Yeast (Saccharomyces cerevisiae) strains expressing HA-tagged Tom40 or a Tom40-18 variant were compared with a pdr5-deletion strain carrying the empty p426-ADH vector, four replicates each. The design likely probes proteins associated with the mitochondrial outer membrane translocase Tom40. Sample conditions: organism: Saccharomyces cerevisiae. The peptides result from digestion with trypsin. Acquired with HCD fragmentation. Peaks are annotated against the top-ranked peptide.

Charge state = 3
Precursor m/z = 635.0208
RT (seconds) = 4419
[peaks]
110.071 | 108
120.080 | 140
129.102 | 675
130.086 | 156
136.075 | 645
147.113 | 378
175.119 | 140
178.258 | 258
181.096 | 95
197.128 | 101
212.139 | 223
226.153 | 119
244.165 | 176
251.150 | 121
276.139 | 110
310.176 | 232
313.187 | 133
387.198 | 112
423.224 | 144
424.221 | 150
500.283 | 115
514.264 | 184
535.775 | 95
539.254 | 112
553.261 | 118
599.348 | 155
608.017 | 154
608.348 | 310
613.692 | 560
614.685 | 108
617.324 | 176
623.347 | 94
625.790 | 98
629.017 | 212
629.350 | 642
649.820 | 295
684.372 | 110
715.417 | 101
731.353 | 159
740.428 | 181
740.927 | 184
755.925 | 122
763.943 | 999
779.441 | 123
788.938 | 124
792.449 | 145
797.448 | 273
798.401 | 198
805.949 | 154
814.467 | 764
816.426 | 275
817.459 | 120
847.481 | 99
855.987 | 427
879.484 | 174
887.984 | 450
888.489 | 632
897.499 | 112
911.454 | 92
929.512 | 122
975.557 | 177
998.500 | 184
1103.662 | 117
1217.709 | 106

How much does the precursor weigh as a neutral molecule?
Taking the proton mass 1.00728 off the m/z and then multiplying by 3 gives 1902.041 Da.

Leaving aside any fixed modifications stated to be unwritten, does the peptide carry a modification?
Yes. Modification entry: oxidation on M2.

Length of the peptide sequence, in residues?
Peptide length = 16 residues.

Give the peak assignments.
- y1, 147.11
- y2, 310.18
- y3, 424.22
- y4, 553.26
- y6, 779.44
- y8, 975.56
- y10++, 623.35
- y12++, 715.42
- y13++, 763.94
- y14++, 814.47
- y15++, 887.98
- b2, 276.14
- b13++, 740.43
- b14++, 797.45
- y1-H2O, 129.10
- y1-NH3, 130.09
- y14-NH3++, 805.95
- y15-CH4SO++, 855.99
- b2-CH4SO, 212.14
- b3-CH4SO, 313.19
- b14-NH3++, 788.94
- precursor-CH4SO+++, 613.69
- precursor-H2O+++, 629.02
- precursor-NH3+++, 629.35
- PV internal, 197.13
- imm Y, 136.08
- b13++ isotope, 740.93
- y15++ isotope, 888.49

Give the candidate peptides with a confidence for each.
KM[+15.9949]TPALNRPVLLENYK
Confidence in the match: 0.99

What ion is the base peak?
m/z: 763.943 | Ion: y13++ | Description: the last 13 residues (PALNRPVLLENYK), charge 2+

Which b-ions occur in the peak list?
b2, b13 and b14.